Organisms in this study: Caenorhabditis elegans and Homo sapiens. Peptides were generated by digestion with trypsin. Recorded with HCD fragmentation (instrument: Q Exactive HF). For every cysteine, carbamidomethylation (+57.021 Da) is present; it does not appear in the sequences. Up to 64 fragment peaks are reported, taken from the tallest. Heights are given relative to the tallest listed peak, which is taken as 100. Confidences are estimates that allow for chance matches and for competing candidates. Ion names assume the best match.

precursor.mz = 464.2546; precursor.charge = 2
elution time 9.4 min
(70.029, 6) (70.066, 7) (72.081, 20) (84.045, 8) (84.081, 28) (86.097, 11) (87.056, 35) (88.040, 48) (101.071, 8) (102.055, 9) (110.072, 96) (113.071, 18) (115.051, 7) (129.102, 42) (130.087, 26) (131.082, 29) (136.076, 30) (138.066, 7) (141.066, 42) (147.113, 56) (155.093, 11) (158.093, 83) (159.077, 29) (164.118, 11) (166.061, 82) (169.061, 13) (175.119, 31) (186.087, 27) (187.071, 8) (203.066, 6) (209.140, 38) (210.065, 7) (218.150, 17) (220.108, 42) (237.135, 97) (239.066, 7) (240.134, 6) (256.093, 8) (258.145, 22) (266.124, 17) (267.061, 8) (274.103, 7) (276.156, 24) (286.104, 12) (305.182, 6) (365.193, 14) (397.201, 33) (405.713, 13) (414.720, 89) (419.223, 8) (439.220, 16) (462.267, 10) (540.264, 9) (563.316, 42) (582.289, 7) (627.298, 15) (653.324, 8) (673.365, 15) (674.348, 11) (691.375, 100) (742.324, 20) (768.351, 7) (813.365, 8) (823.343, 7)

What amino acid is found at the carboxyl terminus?
Arginine [R].

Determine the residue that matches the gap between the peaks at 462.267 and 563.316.
Peak-to-peak difference 101.049; matches threonine (T), residue mass 101.048.

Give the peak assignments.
{"immonium V": 72.081, "immonium Q-NH3": 84.045, "immonium Q": 101.071, "immonium H": 110.072, "y_1-NH3": 158.093, "y_1": 175.119, "a_2": 209.140, "b_2": 237.135, "int. HQ": 266.124, "b_3": 365.193, "y_7-H2O++": 405.713, "y_7++": 414.720, "y_4": 462.267, "y_5": 563.316, "y_6-H2O": 673.365, "y_6-NH3": 674.348, "y_6": 691.375}

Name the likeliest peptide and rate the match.
VHQTTSVR
ID confidence: 0.98
Apparently also in the isolation window: NADSTYEK [z=2] - y_1 147.113, b_2 186.087, y_2 276.156, y_3 439.220, y_4 540.264, y_5 627.298, y_6 742.324, y_7 813.365